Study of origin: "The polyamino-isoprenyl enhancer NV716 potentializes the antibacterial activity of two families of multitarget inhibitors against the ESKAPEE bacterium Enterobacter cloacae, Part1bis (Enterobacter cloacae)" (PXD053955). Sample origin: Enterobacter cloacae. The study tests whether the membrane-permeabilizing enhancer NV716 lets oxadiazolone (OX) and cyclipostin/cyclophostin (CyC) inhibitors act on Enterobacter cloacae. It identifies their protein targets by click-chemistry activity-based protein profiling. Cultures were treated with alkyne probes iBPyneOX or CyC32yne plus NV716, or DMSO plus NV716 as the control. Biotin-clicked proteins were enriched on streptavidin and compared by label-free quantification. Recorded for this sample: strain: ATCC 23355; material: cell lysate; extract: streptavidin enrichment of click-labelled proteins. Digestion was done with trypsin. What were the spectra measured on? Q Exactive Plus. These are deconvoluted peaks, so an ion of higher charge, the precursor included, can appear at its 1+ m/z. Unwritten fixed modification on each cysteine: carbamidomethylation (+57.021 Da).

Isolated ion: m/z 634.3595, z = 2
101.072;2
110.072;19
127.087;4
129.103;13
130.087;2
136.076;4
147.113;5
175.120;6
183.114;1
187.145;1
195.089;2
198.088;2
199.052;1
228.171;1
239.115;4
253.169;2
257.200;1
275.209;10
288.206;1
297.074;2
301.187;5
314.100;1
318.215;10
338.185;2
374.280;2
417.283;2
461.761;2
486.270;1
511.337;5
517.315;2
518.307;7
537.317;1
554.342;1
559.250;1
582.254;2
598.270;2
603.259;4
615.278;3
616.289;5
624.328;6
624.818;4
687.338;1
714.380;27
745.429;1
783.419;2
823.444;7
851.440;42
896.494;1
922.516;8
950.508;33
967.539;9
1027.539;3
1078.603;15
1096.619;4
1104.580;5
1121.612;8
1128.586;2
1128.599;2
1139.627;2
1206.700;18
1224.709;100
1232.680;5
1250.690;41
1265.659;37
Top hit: LRSEIDHVK(carb)K (prob. 0.90)
Mods: carbamylation on K9 | Monoisotopic mass: 1266.7044 Da | Precursor error: +0.0 ppm | Intensity explained: 36% | Backbone bonds with an ion: 5 of 9 | Observed mass: 1266.704 Da
Assigned peaks: 110.072 -> Imm-H | 129.103 -> y1-H2O | 130.087 -> y1-NH3 | 147.113 -> y1 | 253.169 -> b2-NH3 | 301.187 -> y2-NH3 | 318.215 -> y2 | 417.283 -> y3 | 486.270 -> b4 | 537.317 -> y4-NH3 | 554.342 -> y4 | 714.380 -> b6 | 823.444 -> a7 | 851.440 -> b7 | 922.516 -> a8 | 950.508 -> b8 | 1104.580 -> b9-NH3 | 1121.612 -> b9